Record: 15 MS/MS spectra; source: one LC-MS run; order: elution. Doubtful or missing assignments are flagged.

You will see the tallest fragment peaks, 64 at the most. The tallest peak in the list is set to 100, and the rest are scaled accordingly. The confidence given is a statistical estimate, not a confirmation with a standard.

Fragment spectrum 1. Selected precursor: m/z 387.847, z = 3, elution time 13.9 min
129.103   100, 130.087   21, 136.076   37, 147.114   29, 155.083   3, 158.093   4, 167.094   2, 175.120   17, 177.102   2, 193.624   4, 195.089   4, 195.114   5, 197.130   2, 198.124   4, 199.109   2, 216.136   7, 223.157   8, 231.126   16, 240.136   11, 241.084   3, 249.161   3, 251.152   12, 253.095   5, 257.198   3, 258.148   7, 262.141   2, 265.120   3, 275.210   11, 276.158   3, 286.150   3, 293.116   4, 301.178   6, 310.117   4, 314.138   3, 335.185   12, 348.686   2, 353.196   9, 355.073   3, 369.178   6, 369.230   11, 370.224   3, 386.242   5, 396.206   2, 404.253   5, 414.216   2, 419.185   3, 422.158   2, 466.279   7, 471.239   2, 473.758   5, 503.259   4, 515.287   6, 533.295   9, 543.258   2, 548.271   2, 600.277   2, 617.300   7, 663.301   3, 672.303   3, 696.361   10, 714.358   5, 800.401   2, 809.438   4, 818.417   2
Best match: DHGHPNDVNR with an M+1 precursor [highly likely, 85%]
Formula: C46H69N19O17
Monoisotopic mass: 1159.5119 Da
Bonds covered: 6 of 9
Order taken from the database: D1-H2, D7-N9
Marked peaks:
ion	m/z
y(1)-17	158.093
y(1)	175.120
b(2)	253.095
b(3)	310.117
y(3)-18	370.224
y(4)	503.259
y(5)-17	600.277
y(5)	617.300
y(6)	714.358

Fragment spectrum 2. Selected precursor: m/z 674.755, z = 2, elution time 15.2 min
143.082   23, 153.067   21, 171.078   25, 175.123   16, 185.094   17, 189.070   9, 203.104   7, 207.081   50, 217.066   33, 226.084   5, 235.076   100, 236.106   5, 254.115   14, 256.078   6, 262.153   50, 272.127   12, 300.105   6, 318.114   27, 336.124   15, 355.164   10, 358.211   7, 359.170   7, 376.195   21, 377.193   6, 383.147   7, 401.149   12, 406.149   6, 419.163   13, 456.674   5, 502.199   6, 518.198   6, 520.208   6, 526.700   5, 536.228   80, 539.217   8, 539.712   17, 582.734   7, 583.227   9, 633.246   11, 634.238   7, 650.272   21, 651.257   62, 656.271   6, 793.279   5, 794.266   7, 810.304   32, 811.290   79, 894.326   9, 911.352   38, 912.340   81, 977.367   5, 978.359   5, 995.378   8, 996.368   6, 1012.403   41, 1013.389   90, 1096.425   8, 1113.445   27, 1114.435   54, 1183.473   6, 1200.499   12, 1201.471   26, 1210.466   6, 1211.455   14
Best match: M(+15.99)STTTC(+57.02)N(+0.98)C(+57.02)NSR [almost certain, 98%]
Formula: C47H81N17O23S3
Monoisotopic mass: 1347.4853 Da
Bonds covered: 10 of 10
Order taken from the database: none
Marked peaks:
ion	m/z
b(2)-64	171.078
y(1)	175.123
internal-TT-18	185.094
internal-TT	203.104
a(2)	207.081
b(2)-18	217.066
b(2)	235.076
y(2)	262.153
b(3)-64	272.127
b(3)-18	318.114
b(3)	336.124
y(3)-17	359.170
y(3)	376.195
y(6)(2+)	406.149
b(4)-18	419.163
y(7)(2+)	456.674
b(5)-18	520.208
y(4)	536.228
y(5)-18	633.246
y(5)-17	634.238
y(5)	651.257
y(6)-18	793.279
y(6)-17	794.266
y(6)	811.290
y(7)-18	894.326
y(7)	912.340
y(8)-18	995.378
y(8)-17	996.368
y(8)	1013.389
y(9)-18	1096.425
y(9)	1114.435
y(10)	1201.471

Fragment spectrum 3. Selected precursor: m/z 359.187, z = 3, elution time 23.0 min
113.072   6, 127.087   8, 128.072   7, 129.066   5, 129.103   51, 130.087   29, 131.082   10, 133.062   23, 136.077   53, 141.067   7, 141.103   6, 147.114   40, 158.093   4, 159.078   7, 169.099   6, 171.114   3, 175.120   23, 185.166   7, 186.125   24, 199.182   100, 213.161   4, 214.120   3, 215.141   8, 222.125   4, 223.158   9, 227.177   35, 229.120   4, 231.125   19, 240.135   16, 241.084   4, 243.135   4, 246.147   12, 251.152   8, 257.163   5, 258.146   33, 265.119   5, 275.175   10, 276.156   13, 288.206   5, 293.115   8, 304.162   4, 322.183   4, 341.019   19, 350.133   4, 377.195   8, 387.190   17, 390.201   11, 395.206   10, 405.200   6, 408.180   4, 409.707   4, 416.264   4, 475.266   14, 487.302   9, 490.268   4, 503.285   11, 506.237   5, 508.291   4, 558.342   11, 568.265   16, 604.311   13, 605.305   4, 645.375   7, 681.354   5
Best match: (+42.01)-SKHLYEEK [more likely than not, 75%] / SK(+42.01)HLYEEK [less likely, 10%]
Same sequence; the site is what is uncertain.
Marked peaks, taking the likeliest candidate:
ion	m/z
y(1)-18	129.103
y(1)-17	130.087
Imm-Y	136.077
y(1)	147.114
b(2)-18	240.135
b(2)	258.146
y(2)	276.156
b(3)-18	377.195
y(3)-18	387.190
b(3)	395.206
y(3)	405.200
y(6)(2+)	409.707
b(4)	508.291
y(4)	568.265
y(5)	681.354

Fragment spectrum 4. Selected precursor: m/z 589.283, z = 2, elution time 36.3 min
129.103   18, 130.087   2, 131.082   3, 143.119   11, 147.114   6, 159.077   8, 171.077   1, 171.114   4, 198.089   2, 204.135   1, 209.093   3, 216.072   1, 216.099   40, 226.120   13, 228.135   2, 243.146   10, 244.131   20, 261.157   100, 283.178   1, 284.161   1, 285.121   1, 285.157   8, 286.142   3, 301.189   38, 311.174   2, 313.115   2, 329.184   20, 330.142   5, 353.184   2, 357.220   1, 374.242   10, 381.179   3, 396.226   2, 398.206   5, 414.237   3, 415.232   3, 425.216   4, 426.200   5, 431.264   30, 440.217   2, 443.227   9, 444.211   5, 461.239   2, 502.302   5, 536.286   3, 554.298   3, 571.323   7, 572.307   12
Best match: QSLEYE(-18.01)NQGK [about even, 50%] / QSLE(-18.01)YENQGK [less likely, 35%]
Same sequence; the site is what is uncertain.
Marked peaks, taking the likeliest candidate:
ion	m/z
y(1)-18	129.103
y(1)-17	130.087
y(1)	147.114
b(2)-18	198.089
y(2)	204.135
b(2)	216.099
a(3)	301.189
b(3)-18	311.174
b(3)	329.184
b(4)-18	440.217

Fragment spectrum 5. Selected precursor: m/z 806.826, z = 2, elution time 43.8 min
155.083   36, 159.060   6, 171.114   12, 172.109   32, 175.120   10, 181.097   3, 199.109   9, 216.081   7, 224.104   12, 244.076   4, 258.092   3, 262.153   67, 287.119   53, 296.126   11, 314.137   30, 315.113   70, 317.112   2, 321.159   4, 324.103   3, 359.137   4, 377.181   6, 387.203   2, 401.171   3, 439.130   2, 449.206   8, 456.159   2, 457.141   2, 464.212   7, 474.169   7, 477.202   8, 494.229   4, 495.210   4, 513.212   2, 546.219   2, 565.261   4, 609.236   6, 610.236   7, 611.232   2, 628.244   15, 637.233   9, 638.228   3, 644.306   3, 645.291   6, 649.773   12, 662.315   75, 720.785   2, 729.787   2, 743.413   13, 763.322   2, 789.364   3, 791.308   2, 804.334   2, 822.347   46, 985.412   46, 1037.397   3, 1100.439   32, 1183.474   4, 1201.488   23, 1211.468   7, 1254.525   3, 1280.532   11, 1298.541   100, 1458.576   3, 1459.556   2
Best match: (+26.02)-AGC(+57.02)PTDYC(+57.02)PTSDSR [highly likely, 90%]
Monoisotopic mass: 1611.6294 Da
Bonds covered: 12 of 13
Order taken from the database: A1-G2
Marked peaks:
ion	m/z
b(2)	155.083
internal-PT-28	171.114
y(1)	175.120
internal-PT-18	181.097
internal-PT	199.109
internal-C(+57.02)P	258.092
y(2)	262.153
a(3)	287.119
internal-PTD-18	296.126
internal-PTD	314.137
b(3)	315.113
internal-YC(+57.02)	324.103
y(3)	377.181
internal-PTSD	401.171
internal-DYC(+57.02)	439.130
y(4)	464.212
internal-C(+57.02)PTD	474.169
internal-PTDY	477.202
b(5)-18	495.210
b(5)	513.212
y(5)	565.261
b(6)-18	610.236
b(6)	628.244
internal-PTDYC(+57.02)	637.233
y(6)-18	644.306
y(6)-17	645.291
y(11)(2+)	649.773
y(6)	662.315
y(12)-18(2+)	720.785
y(12)(2+)	729.787
b(7)	791.308
y(7)-18	804.334
y(7)	822.347
y(8)	985.412
y(9)	1100.439
y(10)-18	1183.474
y(10)	1201.488
y(11)-18	1280.532
y(11)	1298.541
y(12)	1458.576

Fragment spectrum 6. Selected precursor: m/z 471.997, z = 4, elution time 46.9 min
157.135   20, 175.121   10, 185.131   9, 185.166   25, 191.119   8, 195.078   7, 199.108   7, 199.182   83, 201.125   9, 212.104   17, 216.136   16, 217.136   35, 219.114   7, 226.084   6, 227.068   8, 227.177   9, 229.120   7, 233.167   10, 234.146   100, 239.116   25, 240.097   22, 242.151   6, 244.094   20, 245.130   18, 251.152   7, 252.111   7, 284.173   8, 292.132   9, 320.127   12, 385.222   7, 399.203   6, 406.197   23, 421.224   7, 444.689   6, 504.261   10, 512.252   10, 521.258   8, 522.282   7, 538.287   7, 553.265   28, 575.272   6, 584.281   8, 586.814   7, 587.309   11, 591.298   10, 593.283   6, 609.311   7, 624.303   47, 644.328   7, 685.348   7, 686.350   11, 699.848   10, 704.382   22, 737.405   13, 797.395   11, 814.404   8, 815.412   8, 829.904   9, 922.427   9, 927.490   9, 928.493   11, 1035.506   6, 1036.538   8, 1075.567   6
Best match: LIDQQNHNK(+57.02)IAFGDSK [about even, 55%] / LIDQQNH(+57.02)NKIAFGDSK [less likely, 15%]
Same sequence; the site is what is uncertain.
Marked peaks, taking the likeliest candidate:
ion	m/z
internal-IA-28	157.135
internal-IA	185.131
internal-AF-28	191.119
a(2)	199.182
internal-ID-28	201.125
y(2)-18	216.136
internal-AF	219.114
b(2)	227.177
internal-ID	229.120
y(2)	234.146
internal-DQ	244.094
internal-NH	252.111
internal-FGD	320.127
y(4)	406.197
b(10)(3+)	421.224
y(5)	553.265
y(10)(2+)	587.309
y(15)(3+)	591.298
y(6)	624.303
y(11)(2+)	644.328
y(12)-17(2+)	699.848
y(14)(2+)	829.904
y(9)	1036.538

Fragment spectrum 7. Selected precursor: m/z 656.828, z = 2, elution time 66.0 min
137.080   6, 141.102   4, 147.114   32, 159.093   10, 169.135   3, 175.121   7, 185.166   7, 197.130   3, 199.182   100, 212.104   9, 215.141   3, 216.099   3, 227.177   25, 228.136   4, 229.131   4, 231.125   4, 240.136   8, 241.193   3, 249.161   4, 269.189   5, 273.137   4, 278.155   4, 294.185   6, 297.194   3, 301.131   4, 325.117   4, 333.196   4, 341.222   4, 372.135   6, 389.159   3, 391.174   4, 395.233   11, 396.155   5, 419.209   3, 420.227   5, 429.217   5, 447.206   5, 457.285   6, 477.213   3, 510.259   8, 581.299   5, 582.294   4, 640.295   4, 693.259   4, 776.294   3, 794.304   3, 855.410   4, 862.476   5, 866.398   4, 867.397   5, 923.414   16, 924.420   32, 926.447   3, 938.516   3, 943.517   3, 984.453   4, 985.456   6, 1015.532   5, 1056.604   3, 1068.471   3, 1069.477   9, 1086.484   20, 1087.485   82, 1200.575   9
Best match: IIYGD(-18.01)STADTFK [less likely, 35%] / IIYGDST(-18.01)ADTFK [less likely, 30%] / IIYGDS(-18.01)TADTFK [less likely, 25%]
Same sequence; the site is what is uncertain.
Marked peaks, taking the likeliest candidate:
ion	m/z
y(1)	147.114
a(2)	199.182
b(2)	227.177
y(2)	294.185
y(3)	395.233
y(4)	510.259
y(5)	581.299
y(8)	866.398
y(9)	923.414
y(10)-18	1068.471
y(10)	1086.484

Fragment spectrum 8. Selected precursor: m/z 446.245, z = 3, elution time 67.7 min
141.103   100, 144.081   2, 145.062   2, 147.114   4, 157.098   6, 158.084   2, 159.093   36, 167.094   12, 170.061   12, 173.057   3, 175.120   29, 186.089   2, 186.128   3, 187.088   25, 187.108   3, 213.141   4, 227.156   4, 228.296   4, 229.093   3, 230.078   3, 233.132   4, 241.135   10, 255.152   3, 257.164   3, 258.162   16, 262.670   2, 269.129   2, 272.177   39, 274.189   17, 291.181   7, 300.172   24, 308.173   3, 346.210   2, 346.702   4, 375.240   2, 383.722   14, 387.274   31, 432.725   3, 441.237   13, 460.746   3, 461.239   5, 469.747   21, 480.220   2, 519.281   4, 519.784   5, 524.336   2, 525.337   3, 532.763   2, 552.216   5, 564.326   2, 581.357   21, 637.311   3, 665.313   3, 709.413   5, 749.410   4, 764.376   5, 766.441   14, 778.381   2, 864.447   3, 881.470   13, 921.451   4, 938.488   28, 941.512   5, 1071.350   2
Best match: LWVGNGEH(+57.02)IVR [more likely than not, 75%]
Marked peaks:
ion	m/z
internal-VG	157.098
Imm-W	159.093
y(1)	175.120
internal-GNG	229.093
y(2)-17	257.164
a(2)	272.177
y(2)	274.189
y(4)(2+)	291.181
b(2)	300.172
internal-H(+57.02)I	308.173
y(5)-18(2+)	346.702
y(3)	387.274
y(7)-17(2+)	432.725
y(7)(2+)	441.237
y(8)-18(2+)	460.746
y(8)(2+)	469.747
y(9)(2+)	519.281
y(9)(2+) M+1	519.784
y(4)-17	564.326
y(4)	581.357
y(6)-18	749.410
y(7)	881.470
y(8)	938.488

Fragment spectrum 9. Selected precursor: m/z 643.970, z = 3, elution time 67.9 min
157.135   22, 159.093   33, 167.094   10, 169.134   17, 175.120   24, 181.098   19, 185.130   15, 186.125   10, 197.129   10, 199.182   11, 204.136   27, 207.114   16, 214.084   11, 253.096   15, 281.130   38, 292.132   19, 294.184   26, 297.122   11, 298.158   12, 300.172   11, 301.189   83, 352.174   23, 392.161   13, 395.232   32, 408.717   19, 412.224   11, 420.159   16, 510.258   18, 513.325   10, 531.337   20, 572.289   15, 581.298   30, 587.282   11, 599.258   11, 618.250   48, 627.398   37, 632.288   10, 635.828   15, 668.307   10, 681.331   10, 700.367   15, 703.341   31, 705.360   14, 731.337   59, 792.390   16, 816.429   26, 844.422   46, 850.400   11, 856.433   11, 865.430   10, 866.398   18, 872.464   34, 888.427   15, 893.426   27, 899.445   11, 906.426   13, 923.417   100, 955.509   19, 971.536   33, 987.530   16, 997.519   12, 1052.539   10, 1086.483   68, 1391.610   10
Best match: GSSDDRIIYGD(-18.01)STADTFK [about even, 40%] / GSSDDRIIYGDST(-18.01)ADTFK [less likely, 25%] / GSSDDRIIYGDS(-18.01)TADTFK [less likely, 20%]
Same sequence; the site is what is uncertain.
Marked peaks, taking the likeliest candidate:
ion	m/z
b(3)-18	214.084
y(2)	294.184
y(3)	395.232
y(4)	510.258
y(5)	581.298
b(6)	618.250
a(7)	703.341
b(7)	731.337
y(14)(2+)	792.390
a(8)	816.429
b(8)	844.422
y(8)	866.398
y(16)(2+)	893.426
y(9)	923.417
y(10)	1086.483

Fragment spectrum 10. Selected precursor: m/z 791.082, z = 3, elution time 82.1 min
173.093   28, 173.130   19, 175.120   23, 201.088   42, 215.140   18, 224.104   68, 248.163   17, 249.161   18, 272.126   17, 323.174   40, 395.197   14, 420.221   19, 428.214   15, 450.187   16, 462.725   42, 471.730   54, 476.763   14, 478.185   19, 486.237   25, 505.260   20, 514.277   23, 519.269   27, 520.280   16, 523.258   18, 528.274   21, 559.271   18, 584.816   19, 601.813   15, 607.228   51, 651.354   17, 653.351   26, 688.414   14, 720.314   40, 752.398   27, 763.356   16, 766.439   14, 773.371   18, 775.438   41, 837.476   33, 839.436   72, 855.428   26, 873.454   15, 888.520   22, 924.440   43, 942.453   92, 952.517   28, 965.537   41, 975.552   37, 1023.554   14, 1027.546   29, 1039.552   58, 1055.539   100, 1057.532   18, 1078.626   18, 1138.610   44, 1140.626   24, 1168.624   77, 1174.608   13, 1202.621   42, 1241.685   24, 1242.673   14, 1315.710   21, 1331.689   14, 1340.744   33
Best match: AEAMRPAQSILYSLSTKQM(+15.99)TK with an M+1 precursor [almost certain, 99%]
Formula: C101H172N28O33S2
Monoisotopic mass: 2369.2083 Da
Bonds covered: 15 of 20
Order taken from the database: A1-E2, M4-R5, P6-Q8, T20-K21
Marked peaks:
ion	m/z
a(2)	173.093
b(2)	201.088
y(2)	248.163
b(3)	272.126
y(3)	395.197
y(7)(2+)	420.221
b(8)(2+)	428.214
b(9)-18(2+)	462.725
b(9)(2+)	471.730
y(8)(2+)	476.763
b(10)-18(2+)	519.269
y(9)(2+)	520.280
y(4)	523.258
b(10)(2+)	528.274
b(5)	559.271
b(11)(2+)	584.816
y(10)(2+)	601.813
y(5)	651.354
y(6)	752.398
y(7)-64	775.438
y(7)	839.436
b(8)	855.428
y(8)-64	888.520
b(9)-18	924.440
b(9)	942.453
y(8)	952.517
y(9)-64	975.552
a(10)	1027.546
y(9)	1039.552
b(10)	1055.539
a(11)	1140.626
b(11)	1168.624
y(10)	1202.621
y(11)	1315.710
b(12)	1331.689

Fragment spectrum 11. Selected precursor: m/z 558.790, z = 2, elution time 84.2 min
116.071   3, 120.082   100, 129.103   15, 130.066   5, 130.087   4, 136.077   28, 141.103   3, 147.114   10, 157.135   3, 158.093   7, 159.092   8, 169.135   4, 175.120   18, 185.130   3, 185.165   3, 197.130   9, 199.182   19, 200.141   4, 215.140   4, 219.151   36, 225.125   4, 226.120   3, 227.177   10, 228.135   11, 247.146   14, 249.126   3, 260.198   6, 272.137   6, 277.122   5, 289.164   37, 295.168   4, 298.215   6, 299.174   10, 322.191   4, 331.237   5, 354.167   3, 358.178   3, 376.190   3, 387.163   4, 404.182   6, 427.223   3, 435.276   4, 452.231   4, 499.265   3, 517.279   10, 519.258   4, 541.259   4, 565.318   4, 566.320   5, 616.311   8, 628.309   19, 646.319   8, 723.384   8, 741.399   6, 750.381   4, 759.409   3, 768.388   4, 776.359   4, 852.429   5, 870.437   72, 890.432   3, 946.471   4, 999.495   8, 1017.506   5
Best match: VFEIE(-18.01)IDGGR [more likely than not, 75%] / VFE(-18.01)IEIDGGR [less likely, 5%]
Same sequence; the site is what is uncertain.
Marked peaks, taking the likeliest candidate:
ion	m/z
Imm-F	120.082
y(1)-17	158.093
y(1)	175.120
internal-IE(-18.01)-28	197.130
a(2)	219.151
internal-IE(-18.01)	225.125
b(2)	247.146
internal-FE-28	249.126
y(3)-17	272.137
internal-FE	277.122
y(3)	289.164
internal-EIE(-18.01)	354.167
b(3)-18	358.178
b(3)	376.190
y(4)-17	387.163
y(5)-18	499.265
y(5)	517.279
y(6)	628.309
y(7)-18	723.384
y(7)	741.399
y(8)-18	852.429
y(8)	870.437
y(9)-18	999.495
y(9)	1017.506

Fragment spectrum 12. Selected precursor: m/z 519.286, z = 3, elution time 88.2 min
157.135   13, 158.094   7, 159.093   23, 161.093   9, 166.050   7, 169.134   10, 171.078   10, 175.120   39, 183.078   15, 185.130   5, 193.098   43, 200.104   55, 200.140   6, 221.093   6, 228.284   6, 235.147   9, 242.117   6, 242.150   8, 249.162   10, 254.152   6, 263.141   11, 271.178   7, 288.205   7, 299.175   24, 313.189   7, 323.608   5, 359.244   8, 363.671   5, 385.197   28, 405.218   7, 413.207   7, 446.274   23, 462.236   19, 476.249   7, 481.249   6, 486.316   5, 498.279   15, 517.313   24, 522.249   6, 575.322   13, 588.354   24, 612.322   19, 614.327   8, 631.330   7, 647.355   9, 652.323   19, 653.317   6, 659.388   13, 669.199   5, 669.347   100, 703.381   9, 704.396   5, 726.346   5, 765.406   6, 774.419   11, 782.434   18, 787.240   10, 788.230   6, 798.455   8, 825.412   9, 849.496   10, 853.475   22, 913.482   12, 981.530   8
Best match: AQVYIQAIGNLGH(+15.99)R [more likely than not, 75%]
Marked peaks:
ion	m/z
internal-AI-28	157.135
y(1)-17	158.094
y(1)	175.120
b(2)-17	183.078
internal-AI	185.130
y(3)(2+)	193.098
b(2)	200.104
internal-VY-28	235.147
internal-IQ	242.150
internal-VY	263.141
a(3)	271.178
b(3)	299.175
internal-IQA	313.189
y(3)	385.197
internal-YIQ	405.218
b(4)	462.236
y(4)-17	481.249
y(4)	498.279
b(5)	575.322
y(5)	612.322
y(6)-17	652.323
y(6)	669.347
b(6)	703.381
y(7)-17	765.406
b(7)	774.419
y(7)	782.434
y(8)	853.475
y(9)	981.530

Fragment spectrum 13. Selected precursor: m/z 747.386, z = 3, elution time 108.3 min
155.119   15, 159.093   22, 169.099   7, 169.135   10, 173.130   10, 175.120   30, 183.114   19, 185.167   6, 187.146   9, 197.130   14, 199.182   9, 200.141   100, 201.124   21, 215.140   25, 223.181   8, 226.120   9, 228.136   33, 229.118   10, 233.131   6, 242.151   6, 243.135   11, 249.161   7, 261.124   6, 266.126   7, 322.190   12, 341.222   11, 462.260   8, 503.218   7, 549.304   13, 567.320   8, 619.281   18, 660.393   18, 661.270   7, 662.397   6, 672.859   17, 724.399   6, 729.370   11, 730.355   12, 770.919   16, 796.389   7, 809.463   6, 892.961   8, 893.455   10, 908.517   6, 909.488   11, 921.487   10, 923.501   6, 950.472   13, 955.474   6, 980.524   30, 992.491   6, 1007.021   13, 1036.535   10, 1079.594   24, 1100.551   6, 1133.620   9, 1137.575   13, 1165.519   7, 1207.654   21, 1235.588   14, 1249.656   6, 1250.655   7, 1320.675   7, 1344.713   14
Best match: NLLDN(+0.98)EPVHQVGNFISSSLR [highly likely, 95%]
Formula: C97H154N28O33
Monoisotopic mass: 2239.1233 Da
Bonds covered: 12 of 19
Order taken from the database: N1-L2, N5-E6, P7-V8, F14-I15, S16-L19
Marked peaks:
ion	m/z
internal-PV-28	169.135
internal-IS-28	173.130
y(1)	175.120
internal-IS-18	183.114
internal-PV	197.130
a(2)	200.141
internal-IS	201.124
b(2)	228.136
internal-HQ	266.126
b(3)	341.222
y(5)	549.304
y(12)(2+)	672.859
y(14)(2+)	770.919
y(7)	809.463
y(16)(2+)	892.961
y(16)(2+) M+1	893.455
y(8)	923.501
y(17)(2+)	950.472
y(9)	980.524
y(18)(2+)	1007.021
y(10)	1079.594
y(11)	1207.654
y(12)	1344.713

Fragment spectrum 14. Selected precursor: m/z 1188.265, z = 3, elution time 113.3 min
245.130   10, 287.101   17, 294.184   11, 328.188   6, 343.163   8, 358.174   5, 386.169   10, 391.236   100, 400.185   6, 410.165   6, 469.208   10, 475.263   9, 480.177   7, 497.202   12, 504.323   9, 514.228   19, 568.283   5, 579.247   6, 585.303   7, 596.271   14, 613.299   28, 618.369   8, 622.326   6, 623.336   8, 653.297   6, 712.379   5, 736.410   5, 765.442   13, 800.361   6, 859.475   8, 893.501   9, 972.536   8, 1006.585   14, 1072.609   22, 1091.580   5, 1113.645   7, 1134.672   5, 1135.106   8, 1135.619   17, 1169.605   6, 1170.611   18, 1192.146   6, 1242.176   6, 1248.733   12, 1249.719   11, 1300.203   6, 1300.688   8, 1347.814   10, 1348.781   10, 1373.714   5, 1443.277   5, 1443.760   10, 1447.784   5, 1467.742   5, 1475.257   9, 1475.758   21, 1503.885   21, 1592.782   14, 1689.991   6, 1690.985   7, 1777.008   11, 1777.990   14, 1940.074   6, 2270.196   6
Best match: NIDGNVGFM(+15.99)DTLSN(+0.98)QYSSVGVVNKLQFNIPFK [about even, 60%] / NIDGNVGFM(+15.99)DTLSNQ(+0.98)YSSVGVVNKLQFNIPFK [less likely, 15%] / NIDGNVGFM(+15.99)DTLSNQYSSVGVVNKLQFNIPFK with an M+1 precursor [less likely, 10%]
Deamidation and a 13C precursor both add about 1 Da.
Marked peaks, taking the likeliest candidate:
ion	m/z
internal-PF	245.130
internal-DGN	287.101
y(2)	294.184
b(3)	343.163
internal-DGNV	386.169
y(3)	391.236
b(4)	400.185
b(5)-17	497.202
y(4)	504.323
b(5)	514.228
a(6)	585.303
b(6)-17	596.271
b(6)	613.299
y(5)	618.369
b(7)-17	653.297
y(6)	765.442
b(8)-17	800.361
y(7)	893.501
y(8)	1006.585
y(9)	1134.672
y(20)(2+)	1135.619
y(21)(2+)	1192.146
y(10)	1248.733
y(23)(2+)	1300.203
y(11)	1347.814
y(24)(2+)	1373.714
y(26)(2+)	1475.758
y(13)	1503.885
y(15)	1689.991
y(15) M+1	1690.985
y(16)	1777.008
y(17)	1940.074
y(20)	2270.196

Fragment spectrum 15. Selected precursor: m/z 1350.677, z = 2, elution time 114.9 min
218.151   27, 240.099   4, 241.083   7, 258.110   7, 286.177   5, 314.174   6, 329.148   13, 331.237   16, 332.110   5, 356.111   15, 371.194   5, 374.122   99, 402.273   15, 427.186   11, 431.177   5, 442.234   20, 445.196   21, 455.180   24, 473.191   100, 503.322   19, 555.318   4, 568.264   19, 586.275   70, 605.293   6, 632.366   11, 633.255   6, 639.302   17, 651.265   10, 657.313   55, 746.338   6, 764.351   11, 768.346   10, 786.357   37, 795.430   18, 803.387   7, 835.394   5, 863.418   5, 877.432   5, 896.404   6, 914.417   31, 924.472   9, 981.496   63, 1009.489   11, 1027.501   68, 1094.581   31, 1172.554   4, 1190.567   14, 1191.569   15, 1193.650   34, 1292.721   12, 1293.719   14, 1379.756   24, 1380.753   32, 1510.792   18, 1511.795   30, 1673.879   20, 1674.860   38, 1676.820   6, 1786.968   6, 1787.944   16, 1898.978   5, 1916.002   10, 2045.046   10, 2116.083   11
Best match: (+42.01)-TDDVLAEQLYMSVVIGEYETAIAK [highly likely, 90%]
Formula: C120H190N26O42S
Monoisotopic mass: 2699.3252 Da
Bonds covered: 20 of 23
Order taken from the database: T1-D3, A23-K24
Marked peaks:
ion	m/z
y(2)	218.151
internal-EQ-18	240.099
b(2)-18	241.083
internal-EQ	258.110
internal-SVV	286.177
internal-LAE	314.174
internal-AEQ	329.148
y(3)	331.237
b(3)-18	356.111
internal-EQL	371.194
b(3)	374.122
y(4)	402.273
internal-LAEQ	442.234
a(4)	445.196
b(4)-18	455.180
b(4)	473.191
y(5)	503.322
b(5)-18	568.264
b(5)	586.275
y(6)	632.366
b(6)-18	639.302
b(6)	657.313
b(7)-18	768.346
b(7)	786.357
y(7)	795.430
b(8)-18	896.404
b(8)	914.417
y(8)	924.472
y(9)	981.496
b(9)-18	1009.489
b(9)	1027.501
y(10)	1094.581
b(10)-18	1172.554
b(10)	1190.567
b(10) M+1	1191.569
y(11)	1193.650
y(12)	1292.721
y(12) M+1	1293.719
y(13)	1379.756
y(13) M+1	1380.753
y(14)	1510.792
y(14) M+1	1511.795

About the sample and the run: The sample material stems from Bombyx mori. Recorded for this sample: material: whole animal; time: egg, freshly laid (white); stage: egg. The protease here was trypsin. Precursors were fragmented using HCD; instrument: Orbitrap Exploris 480.